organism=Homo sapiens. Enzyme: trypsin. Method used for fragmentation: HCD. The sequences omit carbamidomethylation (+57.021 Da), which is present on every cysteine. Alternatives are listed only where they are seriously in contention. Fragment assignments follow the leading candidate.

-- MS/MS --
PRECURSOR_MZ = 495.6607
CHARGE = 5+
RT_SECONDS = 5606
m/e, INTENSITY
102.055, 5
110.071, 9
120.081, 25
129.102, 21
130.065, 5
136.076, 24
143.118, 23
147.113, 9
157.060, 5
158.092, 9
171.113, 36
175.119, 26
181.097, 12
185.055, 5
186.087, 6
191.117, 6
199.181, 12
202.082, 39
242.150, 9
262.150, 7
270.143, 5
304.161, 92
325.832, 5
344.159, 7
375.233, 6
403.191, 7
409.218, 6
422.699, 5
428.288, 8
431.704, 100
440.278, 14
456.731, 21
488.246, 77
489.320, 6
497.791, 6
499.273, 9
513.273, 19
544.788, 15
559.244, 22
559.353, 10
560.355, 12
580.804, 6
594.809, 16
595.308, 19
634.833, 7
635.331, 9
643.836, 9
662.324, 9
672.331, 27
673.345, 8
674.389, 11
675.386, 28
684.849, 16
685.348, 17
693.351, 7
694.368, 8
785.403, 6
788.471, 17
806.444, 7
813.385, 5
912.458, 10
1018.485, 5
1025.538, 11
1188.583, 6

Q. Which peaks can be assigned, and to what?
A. 175.119 y1+; 304.161 y2+; 403.191 y6++; 431.704 y7++; 488.246 y8++; 325.832 y8+++; 544.788 y9++; 595.308 y10++; 643.836 y11++; 171.113 b2+; 242.150 b3+; 912.458 b8+; 456.731 b8++; 1025.538 b9+; 513.273 b9++; 594.809 b10++; 158.092 y1-NH3+; 344.159 y5-NH3++; 422.699 y7-H2O++; 634.833 y11-H2O++; 635.331 y11-NH3++; 684.849 b12-H2O++; 685.348 b12-NH3++; 143.118 a2+; 102.055 imm. E; 110.071 imm. H; 120.081 imm. F; 136.076 imm. Y

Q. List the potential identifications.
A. VAAFKEEHIYPTIIGTERDER, very high, 99%

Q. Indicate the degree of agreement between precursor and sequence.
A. The calculated m/z is 495.6593, so the error is +2.8 ppm.

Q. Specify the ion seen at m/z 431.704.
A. m/z 431.704 is labelled y7++, which refers to the last 7 residues (GTERDER), charge 2+.